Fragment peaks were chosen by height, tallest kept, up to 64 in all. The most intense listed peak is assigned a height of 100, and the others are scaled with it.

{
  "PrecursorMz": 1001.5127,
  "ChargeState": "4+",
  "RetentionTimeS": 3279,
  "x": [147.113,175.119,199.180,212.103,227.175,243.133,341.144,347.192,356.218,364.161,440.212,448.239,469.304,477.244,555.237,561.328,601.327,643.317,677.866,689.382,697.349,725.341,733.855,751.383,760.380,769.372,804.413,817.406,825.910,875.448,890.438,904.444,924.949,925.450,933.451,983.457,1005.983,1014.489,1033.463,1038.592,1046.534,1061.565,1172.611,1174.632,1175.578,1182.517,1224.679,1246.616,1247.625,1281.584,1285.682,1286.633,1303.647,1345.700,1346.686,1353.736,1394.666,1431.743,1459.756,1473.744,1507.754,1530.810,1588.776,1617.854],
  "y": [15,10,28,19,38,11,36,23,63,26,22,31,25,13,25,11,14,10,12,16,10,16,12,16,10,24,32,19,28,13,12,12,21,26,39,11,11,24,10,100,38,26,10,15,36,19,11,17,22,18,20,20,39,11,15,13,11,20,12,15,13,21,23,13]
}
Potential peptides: {"ILEIPYKGEELSM[Oxidation]MVLLPNEVDGLQELEDQLTAEK": "75%", "ILEIPYKGEELSMM[Oxidation]VLLPNEVDGLQELEDQLTAEK": "25%"}
These differ only in where the modification sits.
Measured neutral mass: 4002.022 Da
Peak labels, taking the likeliest candidate: y1 147.113 | y3 347.192 | y4 448.239 | y5 561.328 | y6 689.382 | y7 804.413 | y8 933.451 | y9 1046.534 | y10 1175.578 | y11 1303.647 | y13 1473.744 | y14 1588.776 | y18++ 1014.489 | b2 227.175 | b3 356.218 | b4 469.304 | b10 1172.611 | b13++ 760.380 | b14++ 825.910 | b15++ 875.448 | y11-H2O++ 643.317 | y18-NH3++ 1005.983 | b12-H2O++ 677.866 | b13-H2O++ 751.383 | b14-NH3++ 817.406 | a2 199.180 | int(PN) 212.103 | int(LE) 243.133 | int(PNE) 341.144 | int(PNEV) 440.212 | int(PNEVD) 555.237

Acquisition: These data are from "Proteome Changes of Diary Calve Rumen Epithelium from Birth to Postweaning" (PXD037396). Organism of origin: Bos taurus. Recorded for this sample: strain: Holstein; material: rumen epithelium. Digestion enzyme: trypsin. The fragmentation method was HCD, and the measurements were made on Q Exactive HF.